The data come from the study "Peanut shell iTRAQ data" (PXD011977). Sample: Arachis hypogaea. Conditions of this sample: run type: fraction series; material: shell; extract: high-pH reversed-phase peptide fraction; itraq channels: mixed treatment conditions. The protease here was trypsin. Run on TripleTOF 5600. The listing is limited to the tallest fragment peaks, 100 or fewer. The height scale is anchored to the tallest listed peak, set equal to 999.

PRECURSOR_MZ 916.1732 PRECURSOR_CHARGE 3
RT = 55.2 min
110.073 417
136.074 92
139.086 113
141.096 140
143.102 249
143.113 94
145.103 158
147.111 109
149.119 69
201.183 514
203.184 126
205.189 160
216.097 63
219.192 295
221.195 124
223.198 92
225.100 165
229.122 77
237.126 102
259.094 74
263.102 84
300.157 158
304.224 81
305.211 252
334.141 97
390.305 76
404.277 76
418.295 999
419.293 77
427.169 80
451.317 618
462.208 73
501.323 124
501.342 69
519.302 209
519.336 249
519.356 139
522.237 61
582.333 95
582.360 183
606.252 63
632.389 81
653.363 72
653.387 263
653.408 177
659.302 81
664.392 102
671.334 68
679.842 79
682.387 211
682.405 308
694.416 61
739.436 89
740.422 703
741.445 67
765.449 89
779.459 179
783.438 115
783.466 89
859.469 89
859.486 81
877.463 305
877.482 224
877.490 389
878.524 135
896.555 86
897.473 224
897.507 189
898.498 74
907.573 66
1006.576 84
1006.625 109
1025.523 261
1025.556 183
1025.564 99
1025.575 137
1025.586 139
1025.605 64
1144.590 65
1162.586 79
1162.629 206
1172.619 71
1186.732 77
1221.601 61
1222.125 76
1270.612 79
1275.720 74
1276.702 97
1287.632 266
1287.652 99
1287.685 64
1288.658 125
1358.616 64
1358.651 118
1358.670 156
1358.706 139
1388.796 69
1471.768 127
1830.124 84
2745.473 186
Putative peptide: [iTRAQ8plex]-LTYTNQFDALLDAVHSAMK[iTRAQ8plex] (very high)
Theoretical neutral mass: 2745.4621 Da | Mass error: +13.0 ppm | Matched intensity: 44% | Backbone bonds with an ion: 16 of 18 | From protein: glucan endo-1,3-beta-D-glucosidase (Ahy_A04g017157, A0A445DA68) | Position in protein: 228-246 | Neutral mass: 2745.498 Da | Order not shown by the fragments: D12-V14
Peak labels: 110.073 [imm H]; 136.074 [imm Y]; 300.157 [int DAL]; 305.211 [whole tag]; 334.141 [int FDA]; 390.305 [a1]; 418.295 [b1]; 451.317 [y1]; 501.342 [b2-H2O]; 519.336 [b2]; 582.360 [y2]; 653.387 [y3]; 664.392 [b3-H2O]; 682.405 [b3]; 740.422 [y4]; 765.449 [b4-H2O]; 783.466 [b4]; 859.469 [y5-H2O]; 877.490 [y5]; 897.507 [b5]; 1025.556 [b6]; 1144.590 [y8-H2O]; 1162.629 [y8]; 1172.619 [b7]; 1270.612 [b8-NH3]; 1275.720 [y9]; 1287.652 [b8]; 1288.658 [b8 M+1]; 1358.706 [b9]; 1388.796 [y10]; 1471.768 [b10]
Another precursor seems to contribute: [iTRAQ8plex]-VDIFVAGIGTGGTISGVGQFLK[iTRAQ8plex] [z=3] - 632.389 [b3]; 779.459 [b4]; 878.524 [b5]; 896.555 [y5]